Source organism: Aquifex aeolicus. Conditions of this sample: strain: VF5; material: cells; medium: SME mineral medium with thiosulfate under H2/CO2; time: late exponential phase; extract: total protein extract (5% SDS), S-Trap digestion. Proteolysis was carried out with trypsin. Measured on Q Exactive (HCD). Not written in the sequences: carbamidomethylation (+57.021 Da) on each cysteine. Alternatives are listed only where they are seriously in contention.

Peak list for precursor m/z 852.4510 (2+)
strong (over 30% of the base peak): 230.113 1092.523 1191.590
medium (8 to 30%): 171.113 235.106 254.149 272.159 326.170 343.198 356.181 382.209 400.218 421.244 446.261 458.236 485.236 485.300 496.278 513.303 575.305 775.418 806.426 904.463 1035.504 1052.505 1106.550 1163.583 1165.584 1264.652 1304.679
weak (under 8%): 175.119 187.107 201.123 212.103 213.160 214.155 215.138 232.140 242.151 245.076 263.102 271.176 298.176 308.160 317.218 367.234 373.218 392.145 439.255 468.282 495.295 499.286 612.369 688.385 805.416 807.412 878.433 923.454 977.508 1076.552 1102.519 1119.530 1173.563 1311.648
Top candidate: GITQIVGMESIEEGIK
Confidence: confident, 99%
Also possible: none close
Monoisotopic mass: 1702.8811 Da; Error: +3.7 ppm; Bonds covered: 12 of 15; Protein: Ferredoxin oxidoreductase gamma subunit (forG1, O67256); Specificity: one end was not made by the enzyme; Order not fixed by the main ion series: G1-I2, G14-K16
Fragment matches:
317.218  y3
446.261  y4
575.305  y5
688.385  y6
775.418  y7
904.463  y8
1035.504  y9
1092.523  y10
1191.590  y11
1304.679  y12
171.113  b2
272.159  b3
400.218  b4
513.303  b5
612.369  b6
254.149  b3-H2O
382.209  b4-H2O
495.295  b5-H2O
496.278  b5-NH3
201.123  int. SI
212.103  int. TQ-H2O
213.160  int. IV
214.155  int. QI-CO
215.138  int. IT
230.113  int. TQ
242.151  int. QI
343.198  int. ITQ